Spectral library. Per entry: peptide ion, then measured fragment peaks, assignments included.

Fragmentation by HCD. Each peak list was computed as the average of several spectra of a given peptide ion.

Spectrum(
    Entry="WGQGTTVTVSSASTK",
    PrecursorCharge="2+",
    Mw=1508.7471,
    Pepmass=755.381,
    ions=[
    (746.870, 1000, "p-NH3^2"),
    (780.407, 725, "y(8)"),
    (1138.592, 563, "y(12)"),
    (746.371, 513, "p-H2O^2"),
    (980.520, 435, "y(10)"),
    (159.091, 385, "immonium W"),
    (737.860, 345),
    (372.165, 331, "b(3)"),
    (879.477, 310, "y(9)"),
    (580.294, 306, "y(6)"),
    (624.826, 212, "y(13)-H2O^2"),
    (737.367, 181),
    (1081.563, 179, "y(11)"),
    (633.831, 155, "y(13)^2"),
    (679.363, 153, "y(7)"),
    (730.353, 132, "b(7)"),
    (244.107, 132, "b(2)"),
    (1323.678, 131, "y(14)"),
    (712.336, 118, "b(7)-H2O"),
    (355.138, 103, "b(3)-NH3"),
    (130.065, 67),
    (335.193, 64, "y(3)"),
    (122.081, 58),
    (1266.659, 58, "y(13)"),
    (512.225, 58, "b(5)-H2O"),
    (613.273, 46, "b(6)-H2O"),
    (912.450, 45, "b(9)-H2O"),
    (1120.590, 43, "y(12)-H2O"),
    (186.088, 43, "internal-GQ"),
    (493.265, 42, "y(5)"),
    (429.186, 41, "b(4)"),
    (513.214, 40, "b(5)-NH3"),
    (842.590, 40),
    (729.362, 39),
    (1476.078, 38),
    (653.833, 37, "y(14)-NH3^2"),
    (788.667, 36),
    (961.362, 35),
    (983.118, 35),
    (466.297, 33),
    (532.130, 32),
    (263.017, 31),
    (321.054, 31),
    (495.196, 31),
    (323.657, 30),
    (248.161, 29, "y(2)"),
    (111.135, 26)
]
)
Confidence: secure